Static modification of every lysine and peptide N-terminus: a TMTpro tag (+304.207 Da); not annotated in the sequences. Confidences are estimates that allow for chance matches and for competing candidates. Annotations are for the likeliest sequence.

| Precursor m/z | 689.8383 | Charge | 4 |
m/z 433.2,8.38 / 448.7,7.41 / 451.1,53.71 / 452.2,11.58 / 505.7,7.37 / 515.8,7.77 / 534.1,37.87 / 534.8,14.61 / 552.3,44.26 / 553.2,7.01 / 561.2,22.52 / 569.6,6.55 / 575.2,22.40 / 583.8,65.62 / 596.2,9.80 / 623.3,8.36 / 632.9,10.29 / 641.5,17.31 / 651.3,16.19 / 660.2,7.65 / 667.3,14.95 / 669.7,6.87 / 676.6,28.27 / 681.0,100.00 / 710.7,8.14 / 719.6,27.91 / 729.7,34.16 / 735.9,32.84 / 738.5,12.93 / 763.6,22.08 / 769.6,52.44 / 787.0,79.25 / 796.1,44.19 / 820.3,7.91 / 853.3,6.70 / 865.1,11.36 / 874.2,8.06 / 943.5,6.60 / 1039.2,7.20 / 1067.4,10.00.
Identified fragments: y1 451.1, y2 552.3, y3 623.3, y5 853.3, y8^2+ 660.2, y11^2+ 796.1, y13^2+ 874.2, b1 433.2, b2 596.2, b3 667.3, b5^2+ 448.7, b6^2+ 505.7, b8^2+ 583.8, b9^2+ 641.5, b10^2+ 669.7, b11^2+ 719.6, b12^2+ 820.3, b14-18^2+ 943.5, y10^2+ or y4 738.5, b7 or b16^2+ 1067.4, y1 iso1 452.2, y2 iso1 553.2
Peptide call: QYANDNGVDGVW[Oxidation]TYDDATK
Match confidence: 0.70
Next best: another sequence or form - 0.30

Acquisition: Organism: Mus musculus. Recorded for this sample: strain: E14 embryonic stem cells, DPY30-mAID; material: cells; extract: immunoprecipitate; mixed conditions: vehicle (DMSO) 0 h and auxin 8 h; anti-RNA polymerase II and IgG control pull-downs. Enzyme used for proteolysis: trypsin. Peptides were fragmented with CID and the spectra were recorded on Orbitrap Fusion Lumos. The fragment scans are low resolution (about ±0.5 m/z).